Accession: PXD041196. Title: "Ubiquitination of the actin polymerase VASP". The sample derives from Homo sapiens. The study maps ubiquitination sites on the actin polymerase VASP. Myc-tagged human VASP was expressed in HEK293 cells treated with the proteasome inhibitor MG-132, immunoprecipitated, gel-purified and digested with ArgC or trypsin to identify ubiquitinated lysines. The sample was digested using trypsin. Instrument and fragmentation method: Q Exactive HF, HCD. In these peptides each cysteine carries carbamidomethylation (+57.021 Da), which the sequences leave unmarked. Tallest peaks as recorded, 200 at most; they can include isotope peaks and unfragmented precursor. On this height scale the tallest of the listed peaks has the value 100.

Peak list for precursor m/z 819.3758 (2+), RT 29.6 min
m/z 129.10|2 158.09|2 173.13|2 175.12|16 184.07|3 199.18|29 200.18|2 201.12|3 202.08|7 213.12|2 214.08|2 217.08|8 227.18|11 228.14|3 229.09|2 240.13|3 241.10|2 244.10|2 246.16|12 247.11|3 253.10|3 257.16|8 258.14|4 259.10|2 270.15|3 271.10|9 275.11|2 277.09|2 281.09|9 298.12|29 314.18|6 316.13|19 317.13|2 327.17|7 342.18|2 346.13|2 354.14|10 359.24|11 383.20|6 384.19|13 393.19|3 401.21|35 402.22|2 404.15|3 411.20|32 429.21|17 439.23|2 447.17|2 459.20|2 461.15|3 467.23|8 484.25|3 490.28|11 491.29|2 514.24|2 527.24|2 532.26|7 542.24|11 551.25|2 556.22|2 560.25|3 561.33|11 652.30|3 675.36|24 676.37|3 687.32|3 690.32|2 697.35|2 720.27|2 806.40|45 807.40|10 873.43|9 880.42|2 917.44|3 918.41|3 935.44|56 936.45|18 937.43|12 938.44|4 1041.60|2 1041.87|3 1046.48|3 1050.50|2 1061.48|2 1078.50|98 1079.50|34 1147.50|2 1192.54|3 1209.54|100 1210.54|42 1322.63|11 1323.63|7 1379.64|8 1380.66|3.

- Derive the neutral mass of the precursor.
  1636.737 Da, where the mass equals 2 times (m/z − 1.00728).

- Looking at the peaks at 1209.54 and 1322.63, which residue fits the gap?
  The separation is 113.09, consistent with leucine or isoleucine (L/I) at residue mass 113.08.

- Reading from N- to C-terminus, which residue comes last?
  R (arginine).

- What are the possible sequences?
  SGGGGLME[+14.0157]EMNAMLAR (0.90)

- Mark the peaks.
  - 158.09: y1-NH3
- 175.12: y1
- 184.07: b3-H2O
- 202.08: b3
- 228.14: internal GGL
- 229.09: internal GGGG
- 241.10: b4-H2O
- 246.16: y2
- 247.11: internal ME[+14.0157]-CO
- 259.10: b4
- 275.11: internal ME[+14.0157]
- 298.12: b5-H2O
- 316.13: b5
- 317.13: internal MNA
- 359.24: y3
- 401.21: a6
- 402.22: a6 13C
- 404.15: internal ME[+14.0157]E
- 411.20: b6-H2O
- 429.21: b6
- 490.28: y4
- 532.26: a7
- 542.24: b7-H2O
- 560.25: b7
- 561.33: y5
- 675.36: y6
- 676.37: y6 13C
- 690.32: y12++
- 806.40: y7
- 807.40: y7 13C
- 917.44: y8-H2O
- 918.41: y8-NH3
- 935.44: y8
- 936.45: y8 13C
- 1061.48: y9-NH3
- 1078.50: y9
- 1079.50: y9 13C
- 1209.54: y10
- 1210.54: y10 13C
- 1322.63: y11
- 1323.63: y11 13C
- 1379.64: y12

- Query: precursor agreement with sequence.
  The theoretical value, m/z 819.3758, yields a relative error of -0.1 ppm.